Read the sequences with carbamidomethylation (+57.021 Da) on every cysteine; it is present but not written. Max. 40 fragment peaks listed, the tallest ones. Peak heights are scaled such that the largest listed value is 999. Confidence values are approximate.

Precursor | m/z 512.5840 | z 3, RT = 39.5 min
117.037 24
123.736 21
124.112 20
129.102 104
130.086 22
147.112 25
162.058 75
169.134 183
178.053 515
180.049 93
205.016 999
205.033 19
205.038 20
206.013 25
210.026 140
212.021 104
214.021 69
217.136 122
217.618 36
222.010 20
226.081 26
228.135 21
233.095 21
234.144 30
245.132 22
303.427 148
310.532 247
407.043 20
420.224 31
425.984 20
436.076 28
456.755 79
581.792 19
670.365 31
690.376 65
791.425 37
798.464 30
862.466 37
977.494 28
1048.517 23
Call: IMENADATSQEKAK (fairly high)
Mods: none | Precursor error: +0.3 ppm | Explained intensity: 14% | Protein match: Putative rRNA methyltransferase (Dvir\GJ15847, B4MA57) | Protein positions: 740-753 | Protein's organism: Drosophila virilis | Measured neutral mass: 1534.730 Da | Residues the ladder does not order: I1-M2, S9-A13
Labelled peaks: y1-H2O = 129.102 | y1-NH3 = 130.086 | y1 = 147.112 | a2 = 217.136 | b2 = 245.132 | y11^2 = 581.792 | y6 = 690.376 | y7 = 791.425 | y8 = 862.466 | y9 = 977.494 | y10 = 1048.517

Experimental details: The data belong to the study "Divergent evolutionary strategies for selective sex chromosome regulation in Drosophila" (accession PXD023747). The sample originates from Drosophila virilis. Sample details: treatment: FLAG-only control pull-down; extract: anti-FLAG affinity purification, on-bead tryptic digest. Digestion of the proteins employed trypsin. Spectra from Q Exactive HF, fragmentation method HCD.